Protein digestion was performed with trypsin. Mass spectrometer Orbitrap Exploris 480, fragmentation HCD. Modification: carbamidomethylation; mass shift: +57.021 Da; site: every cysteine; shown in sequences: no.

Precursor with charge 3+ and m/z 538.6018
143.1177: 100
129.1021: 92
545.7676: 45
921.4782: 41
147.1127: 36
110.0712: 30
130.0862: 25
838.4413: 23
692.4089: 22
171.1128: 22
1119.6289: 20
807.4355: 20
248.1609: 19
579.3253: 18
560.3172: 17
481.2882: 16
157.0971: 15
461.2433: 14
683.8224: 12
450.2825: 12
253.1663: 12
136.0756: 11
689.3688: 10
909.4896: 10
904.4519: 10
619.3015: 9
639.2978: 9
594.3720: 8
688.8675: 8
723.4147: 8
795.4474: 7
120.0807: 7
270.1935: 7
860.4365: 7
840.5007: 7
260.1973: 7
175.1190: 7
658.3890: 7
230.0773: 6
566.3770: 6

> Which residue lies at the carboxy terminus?
Lysine, symbol K.

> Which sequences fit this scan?
LRPNIEDHDFETK
ID confidence: 0.99

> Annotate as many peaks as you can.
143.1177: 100 ?
129.1021: 92 y1-H2O
545.7676: 45 b9^2
921.4782: 41 ?
147.1127: 36 y1
110.0712: 30 imm. H
130.0862: 25 y1-NH3
838.4413: 23 b7
692.4089: 22 ?
171.1128: 22 ?
1119.6289: 20 ?
807.4355: 20 ?
248.1609: 19 y2
579.3253: 18 ?
560.3172: 17 ?
481.2882: 16 b4
157.0971: 15 ?
461.2433: 14 ?
683.8224: 12 b11^2
450.2825: 12 ?
253.1663: 12 b2-NH3
136.0756: 11 ?
689.3688: 10 ?
909.4896: 10 ?
904.4519: 10 ?
619.3015: 9 b10^2
639.2978: 9 y5
594.3720: 8 b5
688.8675: 8 ?
723.4147: 8 b6
795.4474: 7 ?
120.0807: 7 imm. F
270.1935: 7 b2
860.4365: 7 ?
840.5007: 7 ?
260.1973: 7 ?
175.1190: 7 b3-H2O^2
658.3890: 7 ?
230.0773: 6 ?
566.3770: 6 a5
Apparently also in the isolation window: AVSSM[Oxidation]PLNHNGNLIK, charge 3, m/z 537.62; its peaks: 171.11 (b2), 260.20 (y2), 658.39 (y6), 795.45 (y7), 909.49 (y8), 1119.63 (y10)